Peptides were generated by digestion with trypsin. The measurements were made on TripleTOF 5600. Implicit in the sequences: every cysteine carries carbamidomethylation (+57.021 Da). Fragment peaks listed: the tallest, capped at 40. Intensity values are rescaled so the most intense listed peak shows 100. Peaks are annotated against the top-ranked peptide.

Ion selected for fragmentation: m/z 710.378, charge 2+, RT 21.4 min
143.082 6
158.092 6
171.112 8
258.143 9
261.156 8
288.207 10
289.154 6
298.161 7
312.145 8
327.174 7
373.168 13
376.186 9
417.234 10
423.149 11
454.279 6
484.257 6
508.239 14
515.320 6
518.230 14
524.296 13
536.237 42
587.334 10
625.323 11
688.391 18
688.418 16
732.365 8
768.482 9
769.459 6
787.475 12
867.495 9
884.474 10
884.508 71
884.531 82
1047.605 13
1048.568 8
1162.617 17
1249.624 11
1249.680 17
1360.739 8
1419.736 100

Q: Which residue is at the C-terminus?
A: Arginine, i.e. R.

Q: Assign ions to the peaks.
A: 288.207 (y2 +LR) | 688.391 (y6) | 787.475 (y7 +V) | 884.531 (y8 +P) | 524.296 (y9++ +Y) | 1162.617 (y10 +D) | 1249.624 (y11 +S) | 625.323 (y11++) | 171.112 (b2 +GI) | 258.143 (b3 +S) | 373.168 (b4 +D) | 536.237 (b5 +Y) | 732.365 (b7 +PV) | 158.092 (y1-NH3) | 769.459 (y7-H2O) | 867.495 (y8-NH3) | 518.230 (b5-H2O) | 508.239 (a5)

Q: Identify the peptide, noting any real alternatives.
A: GISDYPVTGLELR
Chance of being right: 99%

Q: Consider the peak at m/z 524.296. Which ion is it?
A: The annotation at m/z 524.296 is y9++, which stands for the last 9 residues (YPVTGLELR), charge 2+.